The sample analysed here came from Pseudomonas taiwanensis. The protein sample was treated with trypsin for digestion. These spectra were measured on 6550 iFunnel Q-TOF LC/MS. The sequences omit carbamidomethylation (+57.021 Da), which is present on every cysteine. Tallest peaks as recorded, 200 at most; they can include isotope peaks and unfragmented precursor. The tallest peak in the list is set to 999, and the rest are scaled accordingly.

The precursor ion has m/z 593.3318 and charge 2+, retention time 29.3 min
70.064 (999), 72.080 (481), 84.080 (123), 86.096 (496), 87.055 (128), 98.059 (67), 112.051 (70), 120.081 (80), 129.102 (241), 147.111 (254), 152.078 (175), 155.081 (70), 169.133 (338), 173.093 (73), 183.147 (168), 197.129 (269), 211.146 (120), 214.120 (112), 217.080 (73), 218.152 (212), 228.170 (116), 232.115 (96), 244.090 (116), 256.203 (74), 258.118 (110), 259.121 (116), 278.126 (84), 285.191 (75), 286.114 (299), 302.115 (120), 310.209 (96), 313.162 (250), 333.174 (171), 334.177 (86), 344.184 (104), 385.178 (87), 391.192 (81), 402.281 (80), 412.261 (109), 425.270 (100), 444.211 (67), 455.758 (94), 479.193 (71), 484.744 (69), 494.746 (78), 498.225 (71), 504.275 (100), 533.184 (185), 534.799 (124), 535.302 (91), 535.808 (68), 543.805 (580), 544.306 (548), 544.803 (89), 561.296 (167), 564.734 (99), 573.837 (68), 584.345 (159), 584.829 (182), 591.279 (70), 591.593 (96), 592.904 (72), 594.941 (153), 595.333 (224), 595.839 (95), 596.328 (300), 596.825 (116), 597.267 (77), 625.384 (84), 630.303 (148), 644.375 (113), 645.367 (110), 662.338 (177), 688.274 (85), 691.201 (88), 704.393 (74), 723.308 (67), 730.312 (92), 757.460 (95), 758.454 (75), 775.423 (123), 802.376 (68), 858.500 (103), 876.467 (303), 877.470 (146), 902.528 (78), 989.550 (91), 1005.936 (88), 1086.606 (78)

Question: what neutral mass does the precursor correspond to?
1184.649 Da. Working: subtract the proton mass 1.00728 from the m/z, then multiply by 2.

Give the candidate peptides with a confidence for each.
  VPLTLTVEDAK, 90%

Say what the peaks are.
70.064: imm. P, 72.080: imm. V, 84.080: imm. K-NH3, 86.096: imm. L/I, 129.102: y1-H2O, 147.111: y1, 169.133: a2, 197.129: b2, 211.146: PL internal, 218.152: y2, 310.209: b3, 333.174: y3, 334.177: y3 iso1, 444.211: y4-H2O, 534.799: y10-H2O 2+, 535.302: y10-H2O 2+ iso1, 535.808: y10-H2O 2+ iso2, 543.805: y10 2+, 544.306: y10 2+ iso1, 544.803: y10 2+ iso2, 561.296: y5, 584.345: prec-H2O 2+, 584.829: prec-NH3 2+, 625.384: b6, 662.338: y6, 775.423: y7, 876.467: y8, 877.470: y8 iso1, 989.550: y9, 1086.606: y10

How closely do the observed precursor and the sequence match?
The theoretical value, m/z 593.3399, yields a relative error of -13.7 ppm.

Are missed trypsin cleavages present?
No.

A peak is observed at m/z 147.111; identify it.
m/z 147.111 is labelled y1, which refers to the last residue (K), charge 1+.

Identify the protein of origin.
Copper chaperone PCu(A)C (HU747_01710, A0ABR6V1C3), residues 120 to 130.